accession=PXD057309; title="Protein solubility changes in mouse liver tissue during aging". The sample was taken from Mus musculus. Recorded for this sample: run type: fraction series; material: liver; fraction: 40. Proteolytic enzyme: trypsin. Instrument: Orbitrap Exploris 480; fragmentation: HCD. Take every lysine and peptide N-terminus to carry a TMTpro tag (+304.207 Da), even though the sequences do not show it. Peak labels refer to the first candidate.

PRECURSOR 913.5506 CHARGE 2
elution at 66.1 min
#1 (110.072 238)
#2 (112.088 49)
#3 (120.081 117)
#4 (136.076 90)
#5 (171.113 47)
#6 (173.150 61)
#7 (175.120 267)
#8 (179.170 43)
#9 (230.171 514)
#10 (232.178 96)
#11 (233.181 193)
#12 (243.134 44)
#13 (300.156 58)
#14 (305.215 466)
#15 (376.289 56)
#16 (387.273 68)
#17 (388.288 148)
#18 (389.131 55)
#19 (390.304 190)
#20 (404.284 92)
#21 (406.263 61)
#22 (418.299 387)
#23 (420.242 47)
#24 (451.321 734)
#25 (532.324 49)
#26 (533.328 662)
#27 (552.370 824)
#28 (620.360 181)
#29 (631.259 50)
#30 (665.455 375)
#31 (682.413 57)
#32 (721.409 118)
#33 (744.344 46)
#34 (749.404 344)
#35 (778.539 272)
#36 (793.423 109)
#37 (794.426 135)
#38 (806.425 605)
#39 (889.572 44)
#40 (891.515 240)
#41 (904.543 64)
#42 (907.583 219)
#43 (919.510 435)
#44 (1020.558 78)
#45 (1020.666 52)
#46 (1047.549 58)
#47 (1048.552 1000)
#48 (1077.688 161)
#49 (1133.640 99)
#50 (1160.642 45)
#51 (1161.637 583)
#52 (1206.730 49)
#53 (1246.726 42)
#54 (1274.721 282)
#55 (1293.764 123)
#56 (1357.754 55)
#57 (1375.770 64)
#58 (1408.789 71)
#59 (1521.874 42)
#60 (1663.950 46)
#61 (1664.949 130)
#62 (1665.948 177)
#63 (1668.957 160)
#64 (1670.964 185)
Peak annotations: 451.321 is y1 +K; 552.370 is y2 +T; 665.455 is y3 +I; 778.539 is y4 +L; 907.583 is y5 +E; 1020.666 is y6 +I; 1077.688 is y7 +G; 1206.730 is y8 +E; 1293.764 is y9 +S; 1408.789 is y10 +D; 418.299 is b1 +L; 533.328 is b2 +D; 620.360 is b3 +S; 749.404 is b4 +E; 806.425 is b5 +G; 919.510 is b6 +I; 1048.552 is b7 +E; 1161.637 is b8 +L; 1274.721 is b9 +I; 1375.770 is b10 +T; 889.572 is y5-18; 1357.754 is b10-18; 390.304 is a1; 721.409 is a4; 891.515 is a6; 1020.558 is a7; 1133.640 is a8; 1246.726 is a9; 904.543 is parent-18^2; 171.113 is int GI; 243.134 is int IE; 300.156 is int EGI; 389.131 is int DSEG; 305.215 is cleaved tag
Top candidate: LDSEGIELITK [0.99]
Mods: only the fixed ones; Elemental formula: C69[13C]14H142N14[15N]4O26; Monoisotopic mass: 1825.0694 Da; Share of listed intensity explained: 72%; Bonds covered: 10 of 10; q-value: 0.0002; Organism: Mus musculus; Observed mass: 1825.087 Da